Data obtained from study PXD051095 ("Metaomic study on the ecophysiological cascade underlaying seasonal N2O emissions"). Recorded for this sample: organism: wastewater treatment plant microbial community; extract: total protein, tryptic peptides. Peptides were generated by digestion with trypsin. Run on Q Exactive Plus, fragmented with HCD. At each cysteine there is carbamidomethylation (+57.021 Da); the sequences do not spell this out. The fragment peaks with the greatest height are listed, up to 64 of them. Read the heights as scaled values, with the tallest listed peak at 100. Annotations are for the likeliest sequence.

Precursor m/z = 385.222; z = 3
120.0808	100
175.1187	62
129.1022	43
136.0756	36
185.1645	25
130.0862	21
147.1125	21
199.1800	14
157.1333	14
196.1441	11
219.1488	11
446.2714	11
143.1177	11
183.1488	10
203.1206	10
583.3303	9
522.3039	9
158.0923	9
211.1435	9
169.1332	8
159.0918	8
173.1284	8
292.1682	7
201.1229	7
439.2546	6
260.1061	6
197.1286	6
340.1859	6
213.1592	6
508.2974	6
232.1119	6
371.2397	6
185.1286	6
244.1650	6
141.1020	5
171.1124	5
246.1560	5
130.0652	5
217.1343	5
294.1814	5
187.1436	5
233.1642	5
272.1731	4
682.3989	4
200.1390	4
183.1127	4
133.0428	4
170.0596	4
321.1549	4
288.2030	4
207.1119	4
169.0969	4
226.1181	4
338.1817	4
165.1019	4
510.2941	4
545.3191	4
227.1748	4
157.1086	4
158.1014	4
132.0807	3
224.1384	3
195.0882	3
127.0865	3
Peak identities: 175.1187: y1 +R, 446.2714: y4 +GLT, 583.3303: y5 +H, 292.1682: y5++, 682.3989: y6 +V, 213.1592: b2 +VL, 157.1086: y1-H2O, 158.0923: y1-NH3, 371.2397: y3-H2O, 185.1645: a2, 133.0428: immonium C(cam)
Possible identities:
  VLVCVHGLTR: 0.95
PTMs: only the fixed ones
Chemical formula: C50H88N16O13S
Calculated mass: 1152.6437 Da
Matched intensity: 22%
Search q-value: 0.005
Order not shown by the fragments: V1-L2, V3-C4, G7-T9